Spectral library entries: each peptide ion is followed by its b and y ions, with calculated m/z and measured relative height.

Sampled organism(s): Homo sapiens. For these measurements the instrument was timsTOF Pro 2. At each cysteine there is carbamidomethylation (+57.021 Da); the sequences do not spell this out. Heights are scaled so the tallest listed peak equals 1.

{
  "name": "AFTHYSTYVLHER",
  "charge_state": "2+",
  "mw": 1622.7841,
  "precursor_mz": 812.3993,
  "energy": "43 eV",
  "productMz": [219.113, 304.162, 441.220, 457.219, 554.305, 620.283, 653.373, 707.315, 808.362, 816.436, 917.484, 1004.516, 1070.494, 1167.579, 1304.638],
  "h": [0.78, 0.70, 0.35, 0.19, 0.63, 0.61, 0.58, 0.66, 0.43, 0.44, 0.30, 0.65, 0.32, 0.46, 1.00],
  "annotation": ["b2", "y2", "y3", "b4", "y4", "b5", "y5", "b6", "b7", "y6", "y7", "y8", "b9", "y9", "y10"]
}

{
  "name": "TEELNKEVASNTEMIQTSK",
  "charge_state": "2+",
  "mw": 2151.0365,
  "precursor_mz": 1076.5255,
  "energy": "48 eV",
  "productMz": [836.418, 943.473, 1014.510, 1209.578, 1308.646, 1437.689],
  "h": [1.00, 0.51, 0.43, 0.37, 0.75, 0.46],
  "annotation": ["y7", "b8", "b9", "y11", "y12", "y13"]
}

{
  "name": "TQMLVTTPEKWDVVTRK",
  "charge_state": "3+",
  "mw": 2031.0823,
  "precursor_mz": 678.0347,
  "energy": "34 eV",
  "productMz": [361.154, 474.238, 573.307, 629.351, 679.875, 715.853, 717.425, 730.399, 779.933, 836.475, 901.995, 903.505, 1031.600, 1129.592, 1257.695],
  "h": [0.74, 0.69, 0.70, 0.84, 0.74, 0.71, 0.38, 0.38, 0.66, 1.00, 0.82, 0.47, 0.18, 0.43, 0.45],
  "annotation": ["b3", "b4", "b5", "y10 2+", "y11 2+", "b12 2+", "y6", "y12 2+", "y13 2+", "y14 2+", "y15 2+", "y7", "y8", "b10", "y10"]
}

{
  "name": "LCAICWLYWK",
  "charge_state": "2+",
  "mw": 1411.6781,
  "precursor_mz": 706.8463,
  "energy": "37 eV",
  "productMz": [274.122, 333.192, 345.159, 458.243, 496.255, 609.340, 618.274, 795.419, 804.353, 917.437, 955.449, 1068.534, 1139.571, 1266.580, 1299.601],
  "h": [0.37, 0.39, 0.47, 0.34, 1.00, 0.42, 0.39, 0.25, 0.35, 0.30, 0.32, 0.71, 0.44, 0.27, 0.22],
  "annotation": ["b2", "y2", "b3", "b4", "y3", "y4", "b5", "y5", "b6", "b7", "y6", "y7", "y8", "b9", "y9"]
}

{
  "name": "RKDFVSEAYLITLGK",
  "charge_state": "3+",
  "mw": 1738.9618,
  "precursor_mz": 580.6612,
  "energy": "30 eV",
  "productMz": [204.134, 317.218, 323.687, 367.203, 400.230, 404.252, 418.266, 431.725, 467.243, 531.350, 547.299, 547.808, 548.775, 605.317, 644.434, 646.367, 661.859, 712.383, 733.399, 792.438, 807.497, 862.442, 878.535, 933.479, 1007.577, 1094.609, 1096.542, 1209.626],
  "h": [0.34, 0.35, 0.67, 0.48, 0.40, 0.69, 0.11, 0.53, 0.94, 0.52, 0.42, 0.41, 0.79, 0.23, 0.62, 0.37, 0.32, 0.45, 0.11, 0.21, 1.00, 0.25, 0.32, 0.38, 0.34, 0.16, 0.22, 0.19],
  "annotation": ["y2", "y3", "b5 2+", "b6 2+", "b3", "y7 2+", "y4", "b7 2+", "b8 2+", "y5", "b4", "y10 2+", "b9 2+", "b10 2+", "y6", "b5", "b11 2+", "b12 2+", "b6", "y14 2+", "y7", "b7", "y8", "b8", "y9", "y10", "b9", "b10"]
}

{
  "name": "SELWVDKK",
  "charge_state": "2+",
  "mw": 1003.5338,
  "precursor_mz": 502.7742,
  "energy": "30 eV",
  "productMz": [275.208, 330.166, 489.303, 516.245, 675.382, 730.341, 788.466, 858.436, 917.509],
  "h": [1.00, 0.62, 0.85, 0.50, 0.94, 0.41, 0.79, 0.31, 0.33],
  "annotation": ["y2", "b3", "y4", "b4", "y5", "b6", "y6", "b7", "y7"]
}

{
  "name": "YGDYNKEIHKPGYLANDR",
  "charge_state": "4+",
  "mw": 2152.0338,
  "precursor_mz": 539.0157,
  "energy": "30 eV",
  "productMz": [336.119, 404.189, 435.685, 453.227, 475.226, 517.275, 560.757, 585.804, 588.310, 613.225, 701.841, 751.373, 770.915, 783.373, 808.395, 870.363, 905.448, 1033.542, 1120.506, 1170.601],
  "h": [0.30, 0.26, 0.38, 0.38, 0.53, 0.35, 0.29, 0.35, 0.42, 0.29, 0.27, 0.18, 0.23, 0.38, 0.25, 0.37, 1.00, 0.21, 0.24, 0.12],
  "annotation": ["b3", "y3", "b7 2+", "y8 2+", "y4", "y9 2+", "b9 2+", "y10 2+", "y5", "b5", "b12 2+", "y6", "y13 2+", "b13 2+", "y7", "b7", "y8", "y9", "b9", "y10"]
}

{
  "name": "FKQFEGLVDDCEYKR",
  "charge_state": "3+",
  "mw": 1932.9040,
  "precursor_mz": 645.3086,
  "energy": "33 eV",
  "productMz": [276.171, 378.179, 404.229, 435.692, 466.277, 493.206, 595.320, 627.793, 692.314, 765.848, 829.878, 870.377, 985.404, 1084.473, 1179.568, 1254.578, 1530.689],
  "h": [0.50, 0.72, 0.45, 0.13, 0.52, 0.32, 0.50, 0.60, 0.65, 0.64, 1.00, 0.35, 0.23, 0.28, 0.08, 0.40, 0.56],
  "annotation": ["b2", "y5 2+", "b3", "y6 2+", "y3", "y7 2+", "y4", "y10 2+", "y11 2+", "y12 2+", "y13 2+", "y6", "y7", "y8", "b10", "y10", "y12"]
}

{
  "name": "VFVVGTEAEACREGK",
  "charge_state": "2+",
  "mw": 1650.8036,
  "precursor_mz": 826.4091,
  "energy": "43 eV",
  "productMz": [247.144, 346.213, 445.281, 502.302, 603.350, 720.346, 732.393, 849.388, 920.425, 932.472, 1049.468, 1150.516, 1207.537, 1306.606, 1405.674, 1505.705],
  "h": [0.89, 0.63, 0.64, 0.62, 0.82, 1.00, 0.41, 0.42, 0.43, 0.70, 0.49, 0.55, 0.53, 0.55, 0.35, 0.17],
  "annotation": ["b2", "b3", "b4", "b5", "b6", "y6", "b7", "y7", "y8", "b9", "y9", "y10", "y11", "y12", "y13", "b14"]
}